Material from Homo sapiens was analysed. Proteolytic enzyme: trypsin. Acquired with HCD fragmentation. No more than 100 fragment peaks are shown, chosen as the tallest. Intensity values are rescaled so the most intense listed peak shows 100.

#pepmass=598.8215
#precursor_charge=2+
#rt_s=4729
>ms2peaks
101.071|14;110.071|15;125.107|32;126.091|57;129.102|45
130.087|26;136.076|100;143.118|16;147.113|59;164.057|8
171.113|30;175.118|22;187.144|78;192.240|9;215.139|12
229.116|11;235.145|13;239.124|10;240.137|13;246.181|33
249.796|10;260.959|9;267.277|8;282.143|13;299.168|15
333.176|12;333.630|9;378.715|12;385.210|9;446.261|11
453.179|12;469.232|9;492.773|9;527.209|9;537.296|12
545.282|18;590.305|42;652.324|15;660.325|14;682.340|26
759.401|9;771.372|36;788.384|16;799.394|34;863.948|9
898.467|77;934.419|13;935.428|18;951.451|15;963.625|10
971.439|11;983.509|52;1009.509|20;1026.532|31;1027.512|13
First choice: [+42.0106]-KQVFDQYVK
Assignment confidence: near certain, 99%
Modified residues: acetylation on the N-terminus
Monoisotopic mass: 1195.6237 Da
Precursor mass error: +3.9 ppm
Intensity explained: 55%
Bonds covered: 8 of 8
Interpreted peaks: 147.113 (y1 +K); 246.181 (y2 +V); 537.296 (y4 +QY); 652.324 (y5 +D); 799.394 (y6 +F); 898.467 (y7 +V); 1026.532 (y8 +Q); 171.113 (b1 +[+42.0106]-K); 299.168 (b2 +Q); 660.325 (b5 +VFD); 788.384 (b6 +Q); 951.451 (b7 +Y); 129.102 (y1-H2O); 130.087 (y1-NH3); 1009.509 (y8-NH3); 282.143 (b2-NH3); 771.372 (b6-NH3); 934.419 (b7-NH3); 143.118 (a1); 590.305 (prec-NH3^2); 101.071 (imm Q); 136.076 (imm Y)